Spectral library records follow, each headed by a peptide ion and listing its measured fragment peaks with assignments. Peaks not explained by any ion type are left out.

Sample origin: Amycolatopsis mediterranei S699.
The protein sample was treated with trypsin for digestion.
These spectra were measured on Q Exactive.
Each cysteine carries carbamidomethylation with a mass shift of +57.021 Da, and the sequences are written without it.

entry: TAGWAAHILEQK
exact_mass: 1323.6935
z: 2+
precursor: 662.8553
Mass | Abund | Ion
101.071 | 29 | Imm-Q
110.071 | 15 | Imm-H
129.102 | 57 | y1-H2O+
130.087 | 26 | y1-NH3+
145.097 | 86 | a2+
147.112 | 47 | y1+
159.091 | 100 | Imm-W
173.091 | 79 | b2+
216.114 | 35 | internal GW-CO
230.113 | 33 | b3+
244.108 | 34 | internal GW
257.161 | 15 | y2-H2O+
258.145 | 43 | y2-NH3+
275.170 | 34 | y2+
280.139 | 8 | internal AAH
315.144 | 14 | internal AGW
386.199 | 14 | y3-H2O+
388.198 | 30 | a4+
393.223 | 12 | internal AAHI
404.214 | 24 | y3+
416.192 | 12 | b4+
517.295 | 44 | y4+
548.300 | 24 | y9++
576.813 | 39 | y10++
630.379 | 36 | y5+
653.854 | 10 | precursor-H2O++
695.322 | 34 | b7+
767.443 | 61 | y6+
808.407 | 15 | b8+
838.479 | 60 | y7+
909.515 | 83 | y8+
921.492 | 13 | b9+
1050.533 | 30 | b10+
1095.600 | 11 | y9+
1152.613 | 42 | y10+
END
Conf.: 99%

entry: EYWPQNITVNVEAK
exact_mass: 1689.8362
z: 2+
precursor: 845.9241
Mass | Abund | Ion
129.102 | 3 | y1-H2O+
147.113 | 4 | y1+
159.091 | 100 | Imm-W
200.138 | 3 | y2-H2O+
215.140 | 3 | internal IT
218.150 | 10 | y2+
226.118 | 17 | internal PQ
265.118 | 20 | a2+
275.103 | 4 | b2-H2O+
293.113 | 17 | b2+
329.183 | 13 | y3-H2O+
340.161 | 10 | internal PQN
347.189 | 5 | y3+
453.244 | 10 | internal PQNI
461.186 | 3 | b3-H2O+
560.302 | 13 | y5+
598.319 | 11 | y11-NH3++
606.831 | 40 | y11++
659.371 | 5 | y6+
699.870 | 5 | y12++
760.418 | 21 | y7+
987.552 | 22 | y9+
1195.627 | 4 | y11-NH3+
1212.653 | 58 | y11+
END
Conf.: 99%